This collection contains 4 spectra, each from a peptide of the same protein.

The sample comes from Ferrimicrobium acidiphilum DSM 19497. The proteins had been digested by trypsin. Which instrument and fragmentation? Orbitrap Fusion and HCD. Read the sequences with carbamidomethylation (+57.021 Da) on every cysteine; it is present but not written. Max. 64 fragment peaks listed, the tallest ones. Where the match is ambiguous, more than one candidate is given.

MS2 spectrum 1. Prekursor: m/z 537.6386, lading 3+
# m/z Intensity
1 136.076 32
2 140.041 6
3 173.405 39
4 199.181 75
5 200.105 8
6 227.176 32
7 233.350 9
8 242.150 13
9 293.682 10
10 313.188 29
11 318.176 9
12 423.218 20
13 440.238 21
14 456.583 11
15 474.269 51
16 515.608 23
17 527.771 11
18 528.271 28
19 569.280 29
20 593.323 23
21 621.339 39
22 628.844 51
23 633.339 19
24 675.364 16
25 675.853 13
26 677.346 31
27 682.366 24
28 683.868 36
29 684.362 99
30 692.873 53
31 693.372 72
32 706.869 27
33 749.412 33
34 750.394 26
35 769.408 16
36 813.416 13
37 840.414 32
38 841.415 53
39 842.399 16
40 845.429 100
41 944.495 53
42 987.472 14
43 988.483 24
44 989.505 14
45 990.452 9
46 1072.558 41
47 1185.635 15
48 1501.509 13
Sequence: LLQAIQVYIEHQR, 0.99
Matched peaks:
136.08  imm(Y)
199.18  a2
200.11  int(QA)
227.18  b2
242.15  int(LQ)
313.19  int(LQA)
423.22  y6(2+)
440.24  y3
527.77  y8-18(2+)
528.27  y8-17(2+)
569.28  y4
593.32  y9(2+)
628.84  y10(2+)
682.37  y5
683.87  y11-18(2+)
684.36  y11-17(2+)
692.87  y11(2+)
693.37  y11(2+) iso1
749.41  y12(2+)
845.43  y6
944.50  y7
1072.56  y8
1185.64  y9

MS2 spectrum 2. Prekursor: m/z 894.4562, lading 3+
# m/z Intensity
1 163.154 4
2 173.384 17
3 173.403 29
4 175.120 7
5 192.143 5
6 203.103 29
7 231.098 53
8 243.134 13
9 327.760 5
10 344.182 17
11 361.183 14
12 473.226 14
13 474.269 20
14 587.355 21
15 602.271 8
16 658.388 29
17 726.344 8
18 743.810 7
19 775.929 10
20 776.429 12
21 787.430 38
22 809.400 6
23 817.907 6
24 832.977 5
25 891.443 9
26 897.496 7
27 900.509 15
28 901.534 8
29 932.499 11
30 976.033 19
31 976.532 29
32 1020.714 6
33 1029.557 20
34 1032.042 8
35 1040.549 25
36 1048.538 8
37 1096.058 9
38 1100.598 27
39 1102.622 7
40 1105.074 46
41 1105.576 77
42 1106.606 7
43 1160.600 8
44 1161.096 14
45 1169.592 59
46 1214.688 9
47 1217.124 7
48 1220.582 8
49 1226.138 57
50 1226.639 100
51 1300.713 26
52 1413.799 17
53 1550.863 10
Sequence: TELEEESAQ[+0.9840]LHLSIAELEAILADR, 0.90
Matched peaks:
175.12  y1
203.10  a2
231.10  b2
243.13  int(EL)
344.18  b3
361.18  y3
473.23  b4
474.27  y4
587.36  y5
602.27  b5
658.39  y6
775.93  y14(2+)
776.43  y14(2+) iso1
787.43  y7
817.91  b15-18(2+)
900.51  y8
976.03  y18(2+)
976.53  y18(2+) iso1
1029.56  y9
1032.04  y19-17(2+)
1040.55  y19(2+)
1096.06  y20-18(2+)
1100.60  y10
1105.07  y20(2+)
1105.58  y20(2+) iso1
1160.60  y21-18(2+)
1161.10  b21(2+)
1169.59  y21(2+)
1217.12  y22-18(2+)
1226.14  y22(2+)
1226.64  y22(2+) iso1
1300.71  y12
1413.80  y13
1550.86  y14

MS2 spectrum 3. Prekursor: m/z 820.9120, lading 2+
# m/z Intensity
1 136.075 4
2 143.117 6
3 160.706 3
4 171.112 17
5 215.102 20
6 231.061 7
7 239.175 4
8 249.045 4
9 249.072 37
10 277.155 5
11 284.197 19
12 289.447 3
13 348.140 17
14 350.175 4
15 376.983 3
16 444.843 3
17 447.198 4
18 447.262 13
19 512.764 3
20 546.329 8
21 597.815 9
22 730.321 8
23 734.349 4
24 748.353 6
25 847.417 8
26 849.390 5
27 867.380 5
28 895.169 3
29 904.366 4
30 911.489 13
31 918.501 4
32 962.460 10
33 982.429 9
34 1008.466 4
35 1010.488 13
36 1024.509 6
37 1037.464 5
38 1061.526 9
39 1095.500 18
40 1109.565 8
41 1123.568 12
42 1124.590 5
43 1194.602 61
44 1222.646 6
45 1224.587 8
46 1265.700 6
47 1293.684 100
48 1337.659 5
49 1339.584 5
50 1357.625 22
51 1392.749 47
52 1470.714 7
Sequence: AVIYVIDHPDAVVDD, 0.99
Matched peaks:
136.08  imm(Y)
143.12  a2
171.11  b2
215.10  int(VD)
231.06  y2-18
249.07  y2
277.16  int(IY)
284.20  b3
348.14  y3
447.26  b4
546.33  b5
597.82  b11(2+)
730.32  y7
849.39  y8-18
867.38  y8
911.49  b8
982.43  y9
1095.50  y10
1123.57  b10
1194.60  b11
1293.68  b12
1357.63  y12
1392.75  b13
1470.71  y13

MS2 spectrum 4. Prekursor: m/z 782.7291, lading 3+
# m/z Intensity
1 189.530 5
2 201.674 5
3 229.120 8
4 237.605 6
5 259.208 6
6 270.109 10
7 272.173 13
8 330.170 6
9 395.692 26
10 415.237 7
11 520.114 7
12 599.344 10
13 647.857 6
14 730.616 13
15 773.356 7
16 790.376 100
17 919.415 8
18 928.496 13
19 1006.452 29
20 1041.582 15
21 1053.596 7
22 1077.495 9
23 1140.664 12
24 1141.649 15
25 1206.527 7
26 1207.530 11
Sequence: LDTIVKEELVEASQ[+0.9840]PYEQ[+0.9840]PR, 0.99
Matched peaks:
229.12  b2
272.17  y2
330.17  b3
395.69  y6(2+)
773.36  y6-17
790.38  y6
919.42  y7
928.50  b8
1006.45  y8
1041.58  b9
1077.50  y9
1140.66  b10
1206.53  y10

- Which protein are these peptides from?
  DNA topoisomerase (ATP-hydrolyzing) (gyrA, A0A0D8FTI6).

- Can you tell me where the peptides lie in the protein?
  AVIYVIDHPDAVVDD (199-213), LLQAIQVYIEHQR (351-363), TELEEESAQLHLSIAELEAILADR (443-466), LDTIVKEELVEASQPYEQPR (469-488).

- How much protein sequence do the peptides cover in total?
  72 of the 820 residues, or 9%.